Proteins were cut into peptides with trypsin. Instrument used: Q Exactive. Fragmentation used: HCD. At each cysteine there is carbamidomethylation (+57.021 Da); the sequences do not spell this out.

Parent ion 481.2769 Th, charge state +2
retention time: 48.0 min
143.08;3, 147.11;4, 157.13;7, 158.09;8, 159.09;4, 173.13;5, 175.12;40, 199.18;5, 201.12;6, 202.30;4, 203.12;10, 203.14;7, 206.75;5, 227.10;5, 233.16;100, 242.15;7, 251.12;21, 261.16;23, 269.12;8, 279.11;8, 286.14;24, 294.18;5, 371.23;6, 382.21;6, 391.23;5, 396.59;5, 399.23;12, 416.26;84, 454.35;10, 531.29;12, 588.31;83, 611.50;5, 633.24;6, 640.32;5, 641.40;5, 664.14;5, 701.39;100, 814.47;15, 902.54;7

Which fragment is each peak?
ion	m/z
y1-NH3+	158.09
y1+	175.12
a2+	233.16
int. LQ	242.15
b2+	261.16
int. IGD	286.14
y3-NH3+	399.23
y3+	416.26
y4+	531.29
y5+	588.31
y6+	701.39
y7+	814.47

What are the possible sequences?
FLIGDLQR
How sure: confident, 99%
Close rivals: none found

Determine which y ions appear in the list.
y1, y3, y4, y5, y6 and y7.